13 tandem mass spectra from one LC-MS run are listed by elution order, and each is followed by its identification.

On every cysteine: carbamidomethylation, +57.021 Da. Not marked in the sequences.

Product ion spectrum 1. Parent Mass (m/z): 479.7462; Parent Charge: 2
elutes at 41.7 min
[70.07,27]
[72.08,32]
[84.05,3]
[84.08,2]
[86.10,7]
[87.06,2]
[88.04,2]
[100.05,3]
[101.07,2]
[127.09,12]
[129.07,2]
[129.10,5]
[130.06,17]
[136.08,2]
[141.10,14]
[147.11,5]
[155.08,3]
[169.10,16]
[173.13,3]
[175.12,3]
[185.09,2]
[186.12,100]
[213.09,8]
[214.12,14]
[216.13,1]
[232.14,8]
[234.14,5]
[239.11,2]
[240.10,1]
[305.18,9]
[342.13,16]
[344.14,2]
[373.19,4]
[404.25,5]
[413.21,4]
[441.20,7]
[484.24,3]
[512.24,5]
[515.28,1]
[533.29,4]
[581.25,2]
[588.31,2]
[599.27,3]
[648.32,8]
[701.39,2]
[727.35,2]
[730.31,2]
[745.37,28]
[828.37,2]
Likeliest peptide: NVPDEVASK
Probability correct: 99%
PTMs: none
Elemental formula: C40H67N11O16
Precursor error: +1.2 ppm
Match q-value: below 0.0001
Residues whose order the peaks leave open: N1-V2
Labelled peaks: 147.11 y1+, 234.14 y2+, 305.18 y3+, 404.25 y4+, 533.29 y5+, 648.32 y6+, 745.37 y7+, 373.19 y7++, 214.12 b2+, 129.10 y1-H2O+, 216.13 y2-H2O+, 515.28 y5-H2O+, 87.06 a1+, 186.12 a2+, 185.09 internal-PD-CO, 213.09 internal-PD, 342.13 internal-PDE, 344.14 internal-DEV, 441.20 internal-VPDE, 512.24 internal-PDEVA, 599.27 internal-PDEVAS, 70.07 imm(P), 72.08 imm(V), 84.05 imm(E-H2O), 84.08 imm(K-NH3), 88.04 imm(D)

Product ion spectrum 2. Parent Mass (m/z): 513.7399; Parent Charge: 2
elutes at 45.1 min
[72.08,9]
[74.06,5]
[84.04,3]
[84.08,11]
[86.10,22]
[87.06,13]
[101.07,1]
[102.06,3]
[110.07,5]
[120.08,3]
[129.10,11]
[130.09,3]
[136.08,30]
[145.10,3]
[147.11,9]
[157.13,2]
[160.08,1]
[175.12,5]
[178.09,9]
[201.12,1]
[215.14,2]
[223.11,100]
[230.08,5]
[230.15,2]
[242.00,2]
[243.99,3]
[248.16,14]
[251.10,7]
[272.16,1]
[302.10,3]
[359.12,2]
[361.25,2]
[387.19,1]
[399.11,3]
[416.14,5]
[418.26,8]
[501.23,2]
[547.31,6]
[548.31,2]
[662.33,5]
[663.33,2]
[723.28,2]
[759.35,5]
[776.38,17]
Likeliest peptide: SYNDEGLTK
Probability correct: 99%
PTMs: none
Elemental formula: C43H67N11O18
Precursor error: -1.3 ppm
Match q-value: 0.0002
Residues whose order the peaks leave open: S1-Y2
Labelled peaks: 147.11 y1+, 248.16 y2+, 361.25 y3+, 418.26 y4+, 547.31 y5+, 662.33 y6+, 776.38 y7+, 251.10 b2+, 129.10 y1-H2O+, 130.09 y1-NH3+, 230.15 y2-H2O+, 201.12 y4-NH3++, 759.35 y7-NH3+, 223.11 a2+, 215.14 internal-LT, 230.08 internal-ND, 272.16 internal-GLT, 302.10 internal-DEG, 359.12 internal-NDE, 416.14 internal-NDEG, 74.06 imm(T), 84.04 imm(E-H2O), 84.08 imm(K-NH3), 86.10 imm(L/I), 87.06 imm(N), 102.06 imm(E), 136.08 imm(Y)

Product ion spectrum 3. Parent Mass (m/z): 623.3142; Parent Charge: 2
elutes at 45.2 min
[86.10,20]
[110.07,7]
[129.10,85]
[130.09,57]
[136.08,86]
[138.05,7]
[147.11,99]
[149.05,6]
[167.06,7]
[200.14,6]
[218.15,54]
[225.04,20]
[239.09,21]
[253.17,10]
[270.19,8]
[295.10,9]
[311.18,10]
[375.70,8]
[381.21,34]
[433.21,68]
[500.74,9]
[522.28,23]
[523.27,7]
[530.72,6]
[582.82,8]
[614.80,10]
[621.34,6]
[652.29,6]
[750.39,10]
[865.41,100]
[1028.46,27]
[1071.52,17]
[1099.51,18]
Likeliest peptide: LRHDVEDYAK
Probability correct: 99%
PTMs: none
Elemental formula: C54H84N16O18
Precursor error: -0.9 ppm
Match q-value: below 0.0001
Residues whose order the peaks leave open: L1-R2, H3-D4
Labelled peaks: 147.11 y1+, 218.15 y2+, 381.21 y3+, 270.19 b2+, 522.28 b4+, 621.34 b5+, 311.18 b5++, 750.39 b6+, 375.70 b6++, 865.41 b7+, 433.21 b7++, 1099.51 b9+, 129.10 y1-H2O+, 130.09 y1-NH3+, 200.14 y2-H2O+, 253.17 b2-NH3+, 1071.52 a9+, 614.80 precursor-NH3++, 86.10 imm(L/I), 110.07 imm(H), 136.08 imm(Y)

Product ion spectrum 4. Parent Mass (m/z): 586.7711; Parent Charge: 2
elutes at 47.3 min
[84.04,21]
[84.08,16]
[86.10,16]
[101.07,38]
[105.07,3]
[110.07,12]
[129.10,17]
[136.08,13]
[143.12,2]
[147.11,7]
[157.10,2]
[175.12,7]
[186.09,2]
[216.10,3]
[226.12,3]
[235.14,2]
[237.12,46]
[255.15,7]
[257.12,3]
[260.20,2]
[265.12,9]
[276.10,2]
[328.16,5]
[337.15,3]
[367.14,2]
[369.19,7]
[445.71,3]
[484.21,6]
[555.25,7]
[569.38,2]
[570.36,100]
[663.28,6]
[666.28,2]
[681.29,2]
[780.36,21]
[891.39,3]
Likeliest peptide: TYQPQADGGHV
Probability correct: 99%
PTMs: none
Elemental formula: C50H73N15O18
Precursor error: +1.6 ppm
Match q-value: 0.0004
Residues whose order the peaks leave open: T1-Y2, P4-Q5, H10-V11
Labelled peaks: 255.15 y2+, 369.19 y4+, 484.21 y5+, 555.25 y6+, 780.36 y8+, 265.12 b2+, 666.28 y7-NH3+, 891.39 y9-NH3+, 445.71 y9-H2O++, 237.12 a2+, 367.14 internal-DGGH, 84.04 imm(Q-NH3), 101.07 imm(Q), 110.07 imm(H), 136.08 imm(Y)

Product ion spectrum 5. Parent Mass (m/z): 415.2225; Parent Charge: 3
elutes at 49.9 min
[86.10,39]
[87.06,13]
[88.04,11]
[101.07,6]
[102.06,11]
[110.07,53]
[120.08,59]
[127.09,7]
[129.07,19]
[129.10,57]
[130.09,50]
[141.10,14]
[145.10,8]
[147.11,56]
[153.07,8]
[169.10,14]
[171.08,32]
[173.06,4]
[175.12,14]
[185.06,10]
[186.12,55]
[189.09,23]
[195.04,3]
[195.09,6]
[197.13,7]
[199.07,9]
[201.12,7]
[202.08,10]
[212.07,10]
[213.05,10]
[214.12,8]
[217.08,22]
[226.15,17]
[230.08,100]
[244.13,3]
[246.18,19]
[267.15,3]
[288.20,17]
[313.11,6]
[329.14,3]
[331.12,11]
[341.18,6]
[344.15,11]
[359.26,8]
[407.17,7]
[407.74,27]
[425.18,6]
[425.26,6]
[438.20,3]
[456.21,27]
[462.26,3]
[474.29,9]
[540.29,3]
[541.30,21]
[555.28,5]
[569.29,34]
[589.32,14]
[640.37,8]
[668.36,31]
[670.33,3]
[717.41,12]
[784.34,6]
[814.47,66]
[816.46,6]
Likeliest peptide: TDNVPKDDIVK
Probability correct: 99%
PTMs: none
Elemental formula: C53H90N14O20
Precursor error: +0.1 ppm
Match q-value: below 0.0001
Residues whose order the peaks leave open: T1-D2
Labelled peaks: 147.11 y1+, 246.18 y2+, 359.26 y3+, 474.29 y4+, 589.32 y5+, 717.41 y6+, 814.47 y7+, 407.74 y7++, 217.08 b2+, 331.12 b3+, 129.10 y1-H2O+, 130.09 y1-NH3+, 199.07 b2-H2O+, 313.11 b3-H2O+, 189.09 a2+, 329.14 internal-DNV, 341.18 internal-PKD, 344.15 internal-DDI, 456.21 internal-PKDD, 569.29 internal-PKDDI, 668.36 internal-PKDDIV, 86.10 imm(L/I), 87.06 imm(N), 88.04 imm(D)

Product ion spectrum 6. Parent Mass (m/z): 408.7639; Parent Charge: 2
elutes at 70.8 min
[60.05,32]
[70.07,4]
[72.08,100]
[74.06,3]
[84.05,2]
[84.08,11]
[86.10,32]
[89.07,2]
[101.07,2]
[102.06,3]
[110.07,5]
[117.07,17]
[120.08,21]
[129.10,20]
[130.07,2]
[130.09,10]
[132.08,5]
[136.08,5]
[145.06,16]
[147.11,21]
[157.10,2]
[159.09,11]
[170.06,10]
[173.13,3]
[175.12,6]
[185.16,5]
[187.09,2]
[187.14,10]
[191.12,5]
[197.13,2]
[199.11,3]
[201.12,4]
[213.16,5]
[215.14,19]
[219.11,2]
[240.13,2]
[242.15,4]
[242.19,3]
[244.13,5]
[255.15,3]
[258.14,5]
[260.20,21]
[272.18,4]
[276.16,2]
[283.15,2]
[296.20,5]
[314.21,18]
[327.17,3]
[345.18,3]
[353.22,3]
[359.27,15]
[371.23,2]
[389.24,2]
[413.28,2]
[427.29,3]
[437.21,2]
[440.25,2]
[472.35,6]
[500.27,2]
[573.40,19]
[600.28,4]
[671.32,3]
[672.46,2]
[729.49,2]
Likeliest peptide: SGVTIVLK
Probability correct: 99%
PTMs: none
Elemental formula: C37H69N9O11
Precursor error: +1.9 ppm
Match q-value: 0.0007
Residues whose order the peaks leave open: none
Labelled peaks: 147.11 y1+, 260.20 y2+, 359.27 y3+, 472.35 y4+, 573.40 y5+, 672.46 y6+, 729.49 y7+, 145.06 b2+, 244.13 b3+, 345.18 b4+, 129.10 y1-H2O+, 130.09 y1-NH3+, 242.19 y2-H2O+, 327.17 b4-H2O+, 440.25 b5-H2O+, 60.05 a1+, 117.07 a2+, 157.10 internal-GV, 173.13 internal-VT-CO, 185.16 internal-IV-CO, 187.14 internal-TI-CO, 197.13 internal-TI-H2O, 201.12 internal-VT, 213.16 internal-IV, 215.14 internal-TI, 296.20 internal-VTI-H2O, 314.21 internal-VTI, 371.23 internal-GVTI, 413.28 internal-VTIV, 427.29 internal-TIVL, 72.08 imm(V), 74.06 imm(T), 84.08 imm(K-NH3), 86.10 imm(L/I)

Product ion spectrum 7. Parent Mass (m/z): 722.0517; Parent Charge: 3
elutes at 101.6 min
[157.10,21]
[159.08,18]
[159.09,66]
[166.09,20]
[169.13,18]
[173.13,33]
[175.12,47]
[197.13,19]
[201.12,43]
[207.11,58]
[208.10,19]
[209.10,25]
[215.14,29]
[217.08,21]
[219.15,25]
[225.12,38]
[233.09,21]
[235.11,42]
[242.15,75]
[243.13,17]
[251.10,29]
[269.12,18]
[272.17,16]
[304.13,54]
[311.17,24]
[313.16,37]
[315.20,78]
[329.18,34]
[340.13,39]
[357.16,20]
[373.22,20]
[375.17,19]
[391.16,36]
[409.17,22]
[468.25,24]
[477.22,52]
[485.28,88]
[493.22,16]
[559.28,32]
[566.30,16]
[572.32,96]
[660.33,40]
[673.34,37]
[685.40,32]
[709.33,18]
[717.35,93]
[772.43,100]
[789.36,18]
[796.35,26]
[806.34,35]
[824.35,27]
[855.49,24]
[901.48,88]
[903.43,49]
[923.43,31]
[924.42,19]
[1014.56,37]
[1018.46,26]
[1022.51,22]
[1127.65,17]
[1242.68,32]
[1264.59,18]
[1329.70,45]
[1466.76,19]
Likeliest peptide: IQSLAGQHSDILESLSPNVR
Probability correct: 99%
PTMs: none
Elemental formula: C92H154N28O32
Precursor error: +2.3 ppm
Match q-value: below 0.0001
Residues whose order the peaks leave open: I1-Q2, L4-Q7, P17-V19
Labelled peaks: 175.12 y1+, 485.28 y4+, 572.32 y5+, 685.40 y6+, 772.43 y7+, 901.48 y8+, 1014.56 y9+, 1127.65 y10+, 1242.68 y11+, 1329.70 y12+, 1466.76 y13+, 242.15 b2+, 329.18 b3+, 468.25 y4-NH3+, 225.12 b2-NH3+, 311.17 b3-H2O+, 340.13 internal-HSD
Looks chimeric with: AHPGNPVISEFDWGTGETPR, charge 3, m/z 723.01; its peaks: 209.10 b2+, 272.17 y2+, 373.22 y3+, 477.22 b5+, 559.28 y5+, 673.34 b7+, 717.35 y7+, 903.43 y8+, 1018.46 y9+, 1264.59 b12+

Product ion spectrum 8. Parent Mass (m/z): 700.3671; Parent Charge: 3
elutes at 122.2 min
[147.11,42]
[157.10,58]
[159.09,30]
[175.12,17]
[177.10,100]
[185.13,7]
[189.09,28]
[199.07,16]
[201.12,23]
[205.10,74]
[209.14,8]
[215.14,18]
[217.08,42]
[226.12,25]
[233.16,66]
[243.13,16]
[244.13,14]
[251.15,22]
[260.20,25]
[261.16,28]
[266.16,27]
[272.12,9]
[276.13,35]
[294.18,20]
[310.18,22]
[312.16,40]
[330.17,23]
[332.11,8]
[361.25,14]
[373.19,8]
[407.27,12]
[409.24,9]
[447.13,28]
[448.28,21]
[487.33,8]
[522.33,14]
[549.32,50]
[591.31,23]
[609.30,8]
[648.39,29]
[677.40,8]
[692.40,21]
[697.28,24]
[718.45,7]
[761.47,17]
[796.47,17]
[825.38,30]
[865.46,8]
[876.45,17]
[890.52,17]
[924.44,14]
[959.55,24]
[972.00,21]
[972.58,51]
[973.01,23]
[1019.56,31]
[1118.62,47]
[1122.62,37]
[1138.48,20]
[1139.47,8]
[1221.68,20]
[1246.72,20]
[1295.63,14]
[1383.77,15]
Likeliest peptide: GVSEDDIHKVEELVTSTLK
Probability correct: 99%
PTMs: none
Elemental formula: C90H151N23O34
Precursor error: +0.0 ppm
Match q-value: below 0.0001
Residues whose order the peaks leave open: G1-V2, E4-I7
Labelled peaks: 147.11 y1+, 260.20 y2+, 361.25 y3+, 448.28 y4+, 549.32 y5+, 648.39 y6+, 761.47 y7+, 890.52 y8+, 1019.56 y9+, 1118.62 y10+, 1246.72 y11+, 1383.77 y12+, 692.40 y12++, 972.00 y17++, 157.10 b2+, 244.13 b3+, 266.16 y5-H2O++, 226.12 b3-H2O+, 332.11 internal-SED, 447.13 internal-SEDD

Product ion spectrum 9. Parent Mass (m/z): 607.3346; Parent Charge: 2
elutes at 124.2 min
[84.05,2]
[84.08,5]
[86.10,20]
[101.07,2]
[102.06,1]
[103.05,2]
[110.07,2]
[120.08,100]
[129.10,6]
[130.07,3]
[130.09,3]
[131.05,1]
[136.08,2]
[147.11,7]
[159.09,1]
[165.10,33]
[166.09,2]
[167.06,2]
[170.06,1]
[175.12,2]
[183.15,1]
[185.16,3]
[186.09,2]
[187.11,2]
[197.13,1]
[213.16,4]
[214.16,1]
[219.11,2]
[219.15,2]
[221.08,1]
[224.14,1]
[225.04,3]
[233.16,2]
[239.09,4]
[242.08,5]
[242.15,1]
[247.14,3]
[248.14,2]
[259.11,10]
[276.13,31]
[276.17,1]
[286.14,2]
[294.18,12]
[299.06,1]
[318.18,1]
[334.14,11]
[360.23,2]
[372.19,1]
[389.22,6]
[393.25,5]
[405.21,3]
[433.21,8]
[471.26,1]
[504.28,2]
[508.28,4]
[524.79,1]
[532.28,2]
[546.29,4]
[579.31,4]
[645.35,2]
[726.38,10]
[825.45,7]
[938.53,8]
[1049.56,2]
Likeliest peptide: FQLVFADVFK
Probability correct: 99%
PTMs: none
Elemental formula: C61H88N12O14
Precursor error: +0.3 ppm
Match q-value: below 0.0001
Residues whose order the peaks leave open: F1-Q2
Labelled peaks: 147.11 y1+, 294.18 y2+, 393.25 y3+, 508.28 y4+, 579.31 y5+, 726.38 y6+, 825.45 y7+, 938.53 y8+, 276.13 b2+, 389.22 b3+, 129.10 y1-H2O+, 130.09 y1-NH3+, 524.79 y9-H2O++, 259.11 b2-NH3+, 372.19 b3-NH3+, 471.26 b4-NH3+, 248.14 a2+, 185.16 internal-LV-CO, 213.16 internal-LV, 214.16 internal-QL-CO, 219.11 internal-FA, 219.15 internal-VF-CO, 242.15 internal-QL, 247.14 internal-VF, 286.14 internal-ADV, 318.18 internal-VFA, 334.14 internal-FAD, 360.23 internal-LVF, 433.21 internal-VFAD, 84.05 imm(Q-NH3), 84.08 imm(K-NH3), 86.10 imm(L/I), 101.07 imm(Q), 120.08 imm(F)

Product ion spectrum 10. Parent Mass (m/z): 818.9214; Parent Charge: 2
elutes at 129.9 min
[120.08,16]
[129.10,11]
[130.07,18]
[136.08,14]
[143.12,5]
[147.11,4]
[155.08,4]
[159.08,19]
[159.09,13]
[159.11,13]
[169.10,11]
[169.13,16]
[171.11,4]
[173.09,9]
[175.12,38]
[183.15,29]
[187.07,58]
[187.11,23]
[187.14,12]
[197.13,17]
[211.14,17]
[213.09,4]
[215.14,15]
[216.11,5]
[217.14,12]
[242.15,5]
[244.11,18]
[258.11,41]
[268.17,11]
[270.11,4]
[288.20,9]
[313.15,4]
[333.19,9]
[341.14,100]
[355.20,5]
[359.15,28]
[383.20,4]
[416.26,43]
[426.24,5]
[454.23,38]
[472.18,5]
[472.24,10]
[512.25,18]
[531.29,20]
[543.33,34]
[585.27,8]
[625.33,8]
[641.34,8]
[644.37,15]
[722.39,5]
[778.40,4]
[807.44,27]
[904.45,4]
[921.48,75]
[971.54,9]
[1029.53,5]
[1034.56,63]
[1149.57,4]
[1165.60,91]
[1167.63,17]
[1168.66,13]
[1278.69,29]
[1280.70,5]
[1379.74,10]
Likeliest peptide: DAATIMINYIDQIR
Probability correct: 99%
PTMs: none
Elemental formula: C71H117N19O23S
Precursor error: -0.5 ppm
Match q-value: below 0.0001
Residues whose order the peaks leave open: D1-A2
Labelled peaks: 175.12 y1+, 288.20 y2+, 416.26 y3+, 531.29 y4+, 644.37 y5+, 807.44 y6+, 921.48 y7+, 1034.56 y8+, 1165.60 y9+, 1278.69 y10+, 1379.74 y11+, 187.07 b2+, 258.11 b3+, 359.15 b4+, 472.24 b5+, 904.45 y7-NH3+, 341.14 b4-H2O+, 454.23 b5-H2O+, 585.27 b6-H2O+, 159.08 a2+, 155.08 internal-AT-H2O, 173.09 internal-AT, 187.14 internal-TI-CO, 197.13 internal-TI-H2O, 215.14 internal-TI, 242.15 internal-QI, 136.08 imm(Y)

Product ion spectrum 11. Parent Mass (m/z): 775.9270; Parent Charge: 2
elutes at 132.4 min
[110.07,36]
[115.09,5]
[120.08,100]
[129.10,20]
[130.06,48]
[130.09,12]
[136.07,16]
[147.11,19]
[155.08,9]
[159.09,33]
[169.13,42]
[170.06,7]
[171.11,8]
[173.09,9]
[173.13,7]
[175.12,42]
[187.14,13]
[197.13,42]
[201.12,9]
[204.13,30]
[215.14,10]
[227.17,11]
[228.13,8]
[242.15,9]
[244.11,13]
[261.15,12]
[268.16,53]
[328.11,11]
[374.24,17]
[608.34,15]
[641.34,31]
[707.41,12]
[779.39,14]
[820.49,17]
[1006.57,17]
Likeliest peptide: LTAMQWLVAYGLGK
Probability correct: 99%
PTMs: none
Elemental formula: C73H115N17O18S
Precursor error: +4.4 ppm
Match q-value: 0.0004
Residues whose order the peaks leave open: L1-T2, A3-Q5, A9-Y10, G11-L12
Labelled peaks: 147.11 y1+, 204.13 y2+, 374.24 y4+, 608.34 y6+, 707.41 y7+, 820.49 y8+, 1006.57 y9+, 215.14 b2+, 129.10 y1-H2O+, 130.09 y1-NH3+, 197.13 b2-H2O+, 268.16 b3-H2O+, 187.14 a2+, 155.08 internal-TA-H2O, 171.11 internal-VA, 173.09 internal-TA, 228.13 internal-GLG, 136.07 imm(Y), 159.09 imm(W)

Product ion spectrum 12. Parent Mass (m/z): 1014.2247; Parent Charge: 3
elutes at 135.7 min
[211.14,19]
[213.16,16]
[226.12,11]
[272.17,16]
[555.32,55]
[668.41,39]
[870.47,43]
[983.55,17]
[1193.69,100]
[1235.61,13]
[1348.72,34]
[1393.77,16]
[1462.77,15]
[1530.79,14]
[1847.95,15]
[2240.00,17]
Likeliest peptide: IVLAASGVEHEELLSVAEPLLSDLPSVPR
Probability correct: 90%
PTMs: none
Elemental formula: C136H226N34O44
Precursor error: +1.0 ppm
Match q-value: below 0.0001
Residues whose order the peaks leave open: I1-V2, L3-L13, L14-V16, A17-E18, P19-L20, S22-D23, P25-V27, P28-R29
Labelled peaks: 272.17 y2+, 555.32 y5+, 668.41 y6+, 870.47 y8+, 983.55 y9+, 1193.69 y11+, 1393.77 y13+, 213.16 b2+, 1348.72 b13+, 211.14 internal-PL

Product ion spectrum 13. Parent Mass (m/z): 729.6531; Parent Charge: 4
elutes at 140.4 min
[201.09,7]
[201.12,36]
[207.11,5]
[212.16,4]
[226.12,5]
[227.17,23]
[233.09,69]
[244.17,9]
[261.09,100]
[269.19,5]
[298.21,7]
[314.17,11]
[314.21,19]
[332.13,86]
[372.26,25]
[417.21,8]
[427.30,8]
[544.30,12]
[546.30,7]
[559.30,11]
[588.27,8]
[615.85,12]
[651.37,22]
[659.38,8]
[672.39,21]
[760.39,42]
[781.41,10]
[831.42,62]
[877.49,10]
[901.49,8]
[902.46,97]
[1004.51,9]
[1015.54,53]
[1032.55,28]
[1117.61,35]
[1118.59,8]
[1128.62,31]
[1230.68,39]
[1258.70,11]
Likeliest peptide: MEALLSQNIHPVDILLLLAASEGDKPK
Probability correct: 90%
PTMs: none
Elemental formula: C130H219N33O40S
Precursor error: -0.2 ppm
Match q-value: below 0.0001
Residues whose order the peaks leave open: M1-E2, L4-I14, S21-E22, G23-D24, P26-K27
Labelled peaks: 244.17 y2+, 372.26 y3+, 544.30 y5+, 760.39 y7+, 831.42 y8+, 902.46 y9+, 1015.54 y10+, 1128.62 y11+, 261.09 b2+, 332.13 b3+, 781.41 b14++, 233.09 a2+, 201.09 internal-EA, 201.12 internal-LS, 227.17 internal-LL, 298.21 internal-ALL, 314.17 internal-EAL, 314.21 internal-LLS

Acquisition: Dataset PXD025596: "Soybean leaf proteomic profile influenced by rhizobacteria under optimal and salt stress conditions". Species of origin: Glycine max. Soybean seeds were inoculated with the rhizobacteria Rhizobium sp. SL42, Hydrogenophaga sp. SL48, or both, with or without Bradyrhizobium japonicum, and grown under optimal or 150 mM NaCl conditions. Leaf proteomes were compared between inoculated and control plants to study growth promotion and salt stress responses. Sample conditions: material: leaf; setting: growth chamber, vermiculite; time: 28 days after planting. The digest was prepared with trypsin. MS instrument: Q Exactive HF.